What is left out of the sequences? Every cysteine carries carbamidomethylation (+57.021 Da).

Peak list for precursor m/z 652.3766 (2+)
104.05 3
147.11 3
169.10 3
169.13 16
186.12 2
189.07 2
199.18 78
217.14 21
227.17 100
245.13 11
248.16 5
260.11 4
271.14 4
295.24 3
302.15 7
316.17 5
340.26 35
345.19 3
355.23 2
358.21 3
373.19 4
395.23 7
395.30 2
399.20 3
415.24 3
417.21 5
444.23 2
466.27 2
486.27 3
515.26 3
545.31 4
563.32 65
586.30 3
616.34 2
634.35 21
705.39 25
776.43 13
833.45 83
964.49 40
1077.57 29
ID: LILMGAAAPAFTK
Confidence in the match: very strong, 99%
Modified residues: none; Calculated mass: 1302.7370 Da; Precursor error: +1.3 ppm; Share of listed intensity explained: 93%; Protein: Hydrolase (BATR1942_03085, A0ABN3Z6U3); Location: 117-129; Organism: Bacillus atrophaeus; Precursor neutral mass: 1302.739 Da
Annotated peaks:
104.05 3 M immonium
147.11 3 y1
169.10 3 AP internal
169.13 16 none
186.12 2 none
189.07 2 MG internal
199.18 78 a2
217.14 21 LM-CO internal
227.17 100 b2
245.13 11 LM internal
248.16 5 y2
260.11 4 MGA internal
271.14 4 GAAA internal
295.24 3 none
302.15 7 LMG internal
316.17 5 PAF internal
340.26 35 b3
345.19 3 none
355.23 2 none
358.21 3 ILM internal
373.19 4 LMGA internal
395.23 7 y3
395.30 2 none
399.20 3 none
415.24 3 ILMG internal
417.21 5 PAFT internal
444.23 2 none
466.27 2 y4
486.27 3 none
515.26 3 none
545.31 4 y5-H2O
563.32 65 y5
586.30 3 none
616.34 2 y6-H2O
634.35 21 y6
705.39 25 y7
776.43 13 y8
833.45 83 y9
964.49 40 y10
1077.57 29 y11

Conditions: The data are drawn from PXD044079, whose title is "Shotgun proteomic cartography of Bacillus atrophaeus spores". Organism: Bacillus atrophaeus ATCC 9372. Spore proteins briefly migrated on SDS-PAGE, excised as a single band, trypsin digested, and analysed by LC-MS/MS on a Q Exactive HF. Sample conditions: strain: ATCC 9372; material: spores; extract: SDS-PAGE single band, trypsin digest. For digestion, trypsin was used. The spectra were recorded on Q Exactive HF.